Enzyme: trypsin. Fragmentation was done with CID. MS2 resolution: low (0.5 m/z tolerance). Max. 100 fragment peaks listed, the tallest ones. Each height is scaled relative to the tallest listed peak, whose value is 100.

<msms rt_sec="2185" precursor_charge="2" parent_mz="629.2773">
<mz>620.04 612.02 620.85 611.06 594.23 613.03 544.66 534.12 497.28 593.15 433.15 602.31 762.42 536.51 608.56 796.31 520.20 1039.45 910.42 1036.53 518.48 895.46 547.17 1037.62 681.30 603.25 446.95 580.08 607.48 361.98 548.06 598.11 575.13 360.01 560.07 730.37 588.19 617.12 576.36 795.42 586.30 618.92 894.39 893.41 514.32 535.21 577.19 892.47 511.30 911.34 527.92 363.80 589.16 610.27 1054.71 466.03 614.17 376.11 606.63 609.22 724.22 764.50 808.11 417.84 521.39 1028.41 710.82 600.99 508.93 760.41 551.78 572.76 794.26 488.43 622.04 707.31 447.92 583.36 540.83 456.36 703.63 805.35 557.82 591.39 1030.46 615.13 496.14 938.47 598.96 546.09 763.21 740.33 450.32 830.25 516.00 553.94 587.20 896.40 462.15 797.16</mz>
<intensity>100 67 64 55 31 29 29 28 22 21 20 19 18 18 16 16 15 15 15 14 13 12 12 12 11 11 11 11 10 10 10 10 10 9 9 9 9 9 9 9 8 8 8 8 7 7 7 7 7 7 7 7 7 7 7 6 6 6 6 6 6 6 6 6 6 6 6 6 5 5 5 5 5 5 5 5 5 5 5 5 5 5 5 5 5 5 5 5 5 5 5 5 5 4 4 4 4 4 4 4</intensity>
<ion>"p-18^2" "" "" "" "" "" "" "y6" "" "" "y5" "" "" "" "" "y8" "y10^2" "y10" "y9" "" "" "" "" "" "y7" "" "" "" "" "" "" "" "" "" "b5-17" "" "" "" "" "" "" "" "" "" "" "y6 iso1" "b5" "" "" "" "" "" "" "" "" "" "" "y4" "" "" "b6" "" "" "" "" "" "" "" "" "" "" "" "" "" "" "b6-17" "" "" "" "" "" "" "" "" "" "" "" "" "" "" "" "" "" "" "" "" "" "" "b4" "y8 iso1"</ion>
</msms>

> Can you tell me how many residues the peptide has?
It contains 12 residues.

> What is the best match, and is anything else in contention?
FAENDFTGGGSR
ID confidence: 0.99
Next best: nothing close